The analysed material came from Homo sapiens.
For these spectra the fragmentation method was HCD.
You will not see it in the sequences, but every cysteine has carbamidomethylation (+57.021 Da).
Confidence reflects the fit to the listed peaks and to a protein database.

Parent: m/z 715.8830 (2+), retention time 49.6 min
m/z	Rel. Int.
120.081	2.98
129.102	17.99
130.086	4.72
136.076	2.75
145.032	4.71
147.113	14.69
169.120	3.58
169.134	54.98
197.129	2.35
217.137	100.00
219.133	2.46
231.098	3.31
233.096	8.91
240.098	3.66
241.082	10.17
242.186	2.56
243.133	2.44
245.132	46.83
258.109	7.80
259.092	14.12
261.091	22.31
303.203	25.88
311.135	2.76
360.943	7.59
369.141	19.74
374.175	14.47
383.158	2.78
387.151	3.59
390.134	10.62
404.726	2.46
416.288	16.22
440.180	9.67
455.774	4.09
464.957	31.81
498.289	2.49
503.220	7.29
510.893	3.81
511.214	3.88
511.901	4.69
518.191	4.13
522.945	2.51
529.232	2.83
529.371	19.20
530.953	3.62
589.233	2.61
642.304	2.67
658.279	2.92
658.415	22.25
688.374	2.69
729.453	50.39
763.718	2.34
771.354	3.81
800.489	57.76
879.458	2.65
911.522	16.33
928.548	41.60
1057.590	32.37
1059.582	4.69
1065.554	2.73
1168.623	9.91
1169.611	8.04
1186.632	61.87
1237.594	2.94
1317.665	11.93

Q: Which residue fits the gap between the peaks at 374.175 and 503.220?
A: They sit 129.045 apart, and that matches glutamate (E) (residue mass 129.043).

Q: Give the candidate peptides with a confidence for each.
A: IMEEQAAELLGVK, probability 99%

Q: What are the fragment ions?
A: 129.102 y1-H2O, 130.086 y1-NH3, 147.113 y1, 217.137 a2, 231.098 internal EE-CO, 233.096 internal ME-CO, 240.098 internal EQ-H2O, 241.082 internal EE-H2O, 243.133 internal EL, 245.132 b2, 258.109 internal EQ, 259.092 internal EE, 261.091 internal ME, 303.203 y3, 369.141 internal EEQ-H2O, 374.175 b3, 387.151 internal EEQ, 390.134 internal MEE, 416.288 y4, 455.774 y9-H2O²⁺, 503.220 b4, 518.191 internal MEEQ, 529.371 y5, 658.415 y6, 729.453 y7, 800.489 y8, 911.522 y9-NH3, 928.548 y9, 1057.590 y10, 1168.623 y11-H2O, 1169.611 y11-NH3, 1186.632 y11, 1317.665 y12